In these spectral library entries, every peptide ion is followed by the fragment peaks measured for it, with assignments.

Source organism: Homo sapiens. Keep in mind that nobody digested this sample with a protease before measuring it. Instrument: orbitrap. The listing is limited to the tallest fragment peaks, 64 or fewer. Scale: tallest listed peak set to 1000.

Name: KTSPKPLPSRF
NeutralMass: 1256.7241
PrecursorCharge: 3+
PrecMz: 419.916
mz: [110.072, 115.087, 120.081, 129.102, 130.782, 132.102, 136.062, 136.075, 143.118, 147.113, 149.023, 157.133, 173.128, 183.149, 185.128, 199.217, 201.123, 211.144, 226.155, 233.149, 313.186, 315.109, 359.205, 375.544, 397.265, 397.759, 402.247, 431.260, 465.246, 493.021, 499.335, 506.272, 510.023, 542.329, 570.301, 598.366, 619.356, 655.387, 662.350, 679.376, 697.387, 710.387, 716.408, 719.486, 726.433, 735.439, 746.440, 768.410, 810.550, 820.470, 820.533, 838.473, 838.544, 839.522, 874.534, 941.560, 961.566, 1028.588, 1060.634, 1067.599, 1129.636, 1145.630, 1240.704, 1258.710]
i: [59, 63, 52, 757, 57, 138, 338, 68, 47, 84, 84, 110, 269, 136, 73, 61, 61, 64, 270, 55, 57, 47, 54, 53, 46, 83, 64, 53, 50, 84, 68, 1000, 53, 84, 55, 96, 99, 219, 89, 108, 49, 49, 683, 61, 49, 50, 142, 67, 240, 52, 482, 424, 332, 269, 118, 93, 182, 96, 144, 45, 161, 98, 125, 272]
label: [null, null, "Imm-F", null, null, null, null, null, null, null, null, null, null, null, null, null, null, null, null, null, "internal SPK", null, null, null, null, null, null, null, null, null, null, "y4", null, "b5", null, null, "y5", null, null, null, null, null, "y6", null, null, "b7-NH3", null, null, null, null, null, null, null, null, null, "y8", null, "y9", null, null, "y10", null, null, null]
Probability correct: 0.99

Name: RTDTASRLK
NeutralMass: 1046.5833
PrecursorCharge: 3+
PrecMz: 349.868
mz: [74.061, 83.690, 83.697, 83.703, 83.711, 84.081, 86.097, 88.040, 100.076, 104.053, 110.072, 112.087, 129.102, 130.086, 130.786, 130.792, 130.802, 145.097, 147.113, 156.077, 173.092, 173.128, 214.616, 223.622, 227.114, 258.156, 285.689, 308.808, 360.184, 372.267, 373.183, 375.233, 382.711, 405.716, 416.222, 416.298, 430.204, 446.239, 456.220, 474.231, 479.803, 480.773, 485.320, 486.306, 503.330, 523.144, 545.267, 574.368, 615.429, 655.351, 675.414, 770.390, 783.461, 788.400, 847.456, 873.489, 874.565, 901.481, 909.487, 919.494, 975.613, 1029.581, 1046.642, 1047.589]
i: [231, 36, 42, 65, 68, 298, 84, 43, 37, 42, 501, 35, 230, 102, 92, 61, 44, 85, 79, 48, 65, 151, 65, 56, 39, 53, 46, 32, 34, 64, 552, 90, 51, 33, 35, 47, 44, 45, 121, 387, 34, 41, 69, 71, 625, 36, 38, 339, 117, 40, 141, 76, 168, 288, 231, 57, 95, 192, 248, 149, 134, 224, 184, 1000]
label: ["y1++", null, null, null, null, "Imm-K-NH3", "Imm-L/I", "Imm-D", null, null, null, "Imm-R-NH3", "y1-H2O", "y1-NH3", null, null, null, "internal TA-CO", "y1", null, "internal TA", null, null, null, null, "b2", null, null, null, null, "b3", null, null, null, "internal TASR", "y3", null, "a4", "b4-H2O", "b4", null, null, "y4-H2O", "y4-NH3", "y4", null, "b5", "y5", null, null, "y6", "b7-H2O", null, "b7", null, "a8", null, "b8", null, null, null, null, null, "precursor"]
Probability correct: 0.99

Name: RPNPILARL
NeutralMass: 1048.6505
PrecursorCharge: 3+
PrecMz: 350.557
mz: [83.725, 83.732, 83.739, 86.097, 88.076, 97.065, 100.112, 101.060, 115.075, 120.081, 123.081, 129.102, 130.808, 130.832, 130.843, 132.102, 157.133, 163.133, 167.155, 169.086, 183.065, 183.149, 193.122, 195.065, 219.135, 225.112, 226.155, 231.159, 244.213, 246.156, 251.185, 253.178, 254.161, 259.997, 260.196, 270.192, 271.144, 275.677, 287.126, 287.148, 291.121, 303.643, 305.138, 305.174, 315.123, 315.196, 332.148, 332.185, 332.221, 333.132, 333.170, 333.206, 359.239, 368.203, 368.924, 411.750, 447.281, 469.319, 472.323, 585.408, 683.310, 701.450, 855.060, 889.512]
i: [122, 97, 123, 557, 137, 137, 530, 284, 130, 331, 98, 123, 75, 159, 109, 107, 49, 47, 108, 106, 63, 116, 39, 42, 46, 86, 52, 40, 44, 38, 36, 47, 255, 53, 47, 51, 74, 84, 38, 42, 140, 51, 49, 48, 42, 58, 60, 58, 44, 162, 71, 59, 363, 992, 109, 59, 45, 43, 1000, 49, 300, 199, 37, 88]
label: [null, null, null, "Imm-L/I", null, null, null, null, null, null, null, null, null, null, null, "y1", null, null, null, null, null, null, null, null, null, null, null, null, null, null, null, null, "b2", null, null, "y2-H2O", null, null, null, null, null, null, null, null, null, null, null, null, null, null, null, null, "y3", "b3", null, null, "y8++", null, "y4", "y5", null, null, null, null]
Probability correct: 0.99

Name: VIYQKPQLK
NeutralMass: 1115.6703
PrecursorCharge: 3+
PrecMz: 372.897
mz: [83.701, 84.081, 86.097, 91.058, 101.071, 102.055, 110.072, 120.081, 129.102, 130.087, 130.759, 130.769, 130.780, 130.794, 136.076, 147.113, 181.098, 185.101, 185.165, 210.574, 213.160, 226.118, 239.006, 240.134, 249.106, 249.122, 249.160, 260.197, 270.193, 270.976, 275.102, 286.009, 287.007, 292.129, 313.163, 339.201, 355.070, 357.067, 362.721, 367.557, 368.548, 417.261, 440.243, 444.252, 467.297, 485.308, 488.297, 495.791, 496.786, 502.332, 509.309, 523.139, 569.012, 595.392, 613.404, 617.341, 647.355, 717.717, 723.449, 724.440, 741.459, 869.490, 904.526, 1118.665]
i: [91, 263, 396, 118, 35, 39, 26, 82, 307, 77, 31, 36, 100, 55, 288, 94, 87, 39, 292, 37, 65, 33, 34, 42, 67, 28, 47, 27, 34, 44, 30, 88, 409, 71, 26, 32, 103, 1000, 27, 28, 27, 61, 56, 24, 29, 208, 61, 27, 65, 29, 44, 29, 117, 27, 228, 51, 26, 26, 92, 26, 51, 81, 330, 275]
label: [null, "Imm-K-NH3", "Imm-L/I", null, "Imm-Q", null, null, null, "y1-H2O", "y1-NH3", null, null, null, null, "Imm-Y", "y1", null, null, "a2", null, "b2", null, null, null, null, null, null, "y2", null, null, null, null, null, null, null, "internal PQL", null, null, "y6-NH3++", null, null, null, null, "y7-NH3++", "y4-H2O", "y4", null, null, null, null, "y8++", null, null, null, "y5", null, null, null, null, "y6-NH3", "y6", null, "y7", null]
Probability correct: 0.99

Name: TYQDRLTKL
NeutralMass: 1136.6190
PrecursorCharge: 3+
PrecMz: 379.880
mz: [120.081, 123.081, 129.103, 132.102, 136.076, 147.045, 147.113, 171.113, 174.092, 181.097, 192.103, 199.109, 202.087, 219.113, 230.150, 237.124, 244.213, 260.198, 263.124, 283.130, 292.130, 292.161, 334.207, 362.141, 366.141, 372.206, 373.709, 383.168, 400.194, 428.257, 468.258, 496.254, 499.336, 513.278, 563.259, 569.305, 579.290, 586.336, 597.299, 614.320, 614.365, 627.322, 631.353, 632.371, 671.346, 723.401, 725.395, 733.368, 742.422, 743.415, 745.460, 749.395, 759.378, 759.412, 760.441, 777.390, 794.419, 856.491, 873.518, 905.490, 906.482, 923.496, 1018.562, 1036.582]
i: [210, 46, 671, 124, 1000, 50, 47, 50, 46, 94, 112, 51, 47, 49, 53, 596, 39, 83, 41, 36, 60, 68, 77, 120, 36, 54, 44, 73, 46, 63, 42, 47, 43, 36, 77, 83, 41, 65, 134, 44, 123, 60, 48, 37, 56, 276, 157, 36, 229, 114, 164, 97, 50, 329, 71, 120, 44, 185, 231, 71, 50, 106, 45, 48]
label: [null, null, null, "y1", "Imm-Y", null, null, null, null, null, null, null, null, null, null, "a2", null, "y2", null, null, null, null, null, null, null, null, null, null, "internal QDR", "y7-H2O++", null, null, "internal RLTK", "internal QDRL", "internal YQDR", null, null, null, null, null, null, null, null, null, null, null, null, null, null, null, "y6", "a6", "b6-H2O", null, null, "b6", null, "y7-NH3", "y7", null, null, null, "y8-H2O", "y8"]
Probability correct: 0.99